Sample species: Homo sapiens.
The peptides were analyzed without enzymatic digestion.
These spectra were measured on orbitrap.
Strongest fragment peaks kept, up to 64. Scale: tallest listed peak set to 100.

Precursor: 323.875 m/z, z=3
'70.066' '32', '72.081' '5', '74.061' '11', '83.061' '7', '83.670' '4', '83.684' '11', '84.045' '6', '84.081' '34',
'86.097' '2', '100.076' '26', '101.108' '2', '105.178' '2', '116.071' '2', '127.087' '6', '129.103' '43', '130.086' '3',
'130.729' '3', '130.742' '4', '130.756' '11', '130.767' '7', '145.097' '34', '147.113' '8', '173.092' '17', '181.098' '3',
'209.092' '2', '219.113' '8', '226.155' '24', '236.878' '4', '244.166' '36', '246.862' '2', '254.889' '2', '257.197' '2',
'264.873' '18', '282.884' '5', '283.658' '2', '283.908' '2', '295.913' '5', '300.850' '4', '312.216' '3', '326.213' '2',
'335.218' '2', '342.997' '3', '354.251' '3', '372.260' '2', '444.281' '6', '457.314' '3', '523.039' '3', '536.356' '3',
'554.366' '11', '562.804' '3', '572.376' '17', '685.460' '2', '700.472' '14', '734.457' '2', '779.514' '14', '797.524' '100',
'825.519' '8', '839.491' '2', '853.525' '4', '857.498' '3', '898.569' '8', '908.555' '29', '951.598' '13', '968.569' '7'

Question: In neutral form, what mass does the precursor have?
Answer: 968.603 Da, calculated as (m/z − 1.00728) × 3.

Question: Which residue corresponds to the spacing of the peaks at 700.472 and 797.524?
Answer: Observed 97.052, residue mass 97.053, matched to proline (P).

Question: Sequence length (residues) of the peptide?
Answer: The peptide is 9 residues long.

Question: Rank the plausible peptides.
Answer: ATPKKTVPK 0.99

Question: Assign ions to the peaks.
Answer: 70.066 imm P | 72.081 imm V | 74.061 y1++ | 84.081 imm K-NH3 | 101.108 imm K | 129.103 y1-H2O+ | 130.086 y1-NH3+ | 145.097 a2+ | 147.113 y1+ | 173.092 b2+ | 226.155 y2-H2O+ | 244.166 y2+ | 257.197 internal-KK | 354.251 internal-PKK | 444.281 y4+ | 457.314 internal-KKTV | 554.366 y5-H2O+ | 572.376 y5+ | 700.472 y6+ | 779.514 y7-H2O+ | 797.524 y7+ | 898.569 y8+